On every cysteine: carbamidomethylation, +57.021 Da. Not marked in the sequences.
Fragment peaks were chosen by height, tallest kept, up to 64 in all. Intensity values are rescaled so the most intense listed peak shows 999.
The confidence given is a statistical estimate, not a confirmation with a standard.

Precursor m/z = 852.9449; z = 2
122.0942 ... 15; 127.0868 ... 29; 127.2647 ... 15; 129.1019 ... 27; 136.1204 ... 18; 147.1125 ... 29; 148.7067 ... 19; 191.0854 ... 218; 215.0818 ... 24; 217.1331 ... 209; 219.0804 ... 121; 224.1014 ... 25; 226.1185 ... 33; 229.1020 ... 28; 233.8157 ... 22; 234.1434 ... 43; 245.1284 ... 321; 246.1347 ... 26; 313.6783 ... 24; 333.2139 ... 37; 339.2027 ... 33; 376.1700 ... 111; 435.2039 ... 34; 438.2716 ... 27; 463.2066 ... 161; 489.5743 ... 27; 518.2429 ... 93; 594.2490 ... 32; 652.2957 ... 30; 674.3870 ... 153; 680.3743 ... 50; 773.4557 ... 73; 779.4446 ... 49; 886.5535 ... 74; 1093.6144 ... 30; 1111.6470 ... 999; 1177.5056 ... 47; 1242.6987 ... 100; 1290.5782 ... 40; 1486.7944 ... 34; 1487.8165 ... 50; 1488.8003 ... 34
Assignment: M[Oxidation]APFMPQIVNQVVSK [confident, 99%]
Mods: oxidation on M1
Calculated mass: 1703.8739 Da
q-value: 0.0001
Source protein: Uncharacterized protein LOC113505205 (LOC113505205, A0A7E5WS51)
Precursor neutral mass: 1703.875 Da
Marked peaks:
  147.1125 y(1)
  234.1434 y(2)
  333.2139 y(3)
  674.3870 y(6)
  773.4557 y(7)
  1111.6470 y(10)
  1242.6987 y(11)
  1486.7944 y(13)
  219.0804 b(2)
  463.2066 b(4)
  594.2490 b(5)
  129.1019 y(1)-H2O
  191.0854 a(2)
  435.2039 a(4)
  217.1331 int(PF-CO)
  226.1185 int(PQ)
  229.1020 int(MP)
  245.1284 int(PF)
  339.2027 int(PQI)
  376.1700 int(PFM)
  438.2716 int(PQIV)
  680.3743 int(PQIVNQ)

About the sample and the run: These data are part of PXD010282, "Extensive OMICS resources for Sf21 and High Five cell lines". Species in the dataset: Spodoptera frugiperda and Trichoplusia ni. Sample conditions: strain: High Five; material: cells; extract: tryptic peptides, high pH reversed-phase prefractionated; method: MaxQuant Andromeda peak list, HCD FTMS. Digest: trypsin. Where isotope peaks gave a fragment's charge, it was converted to its singly charged m/z.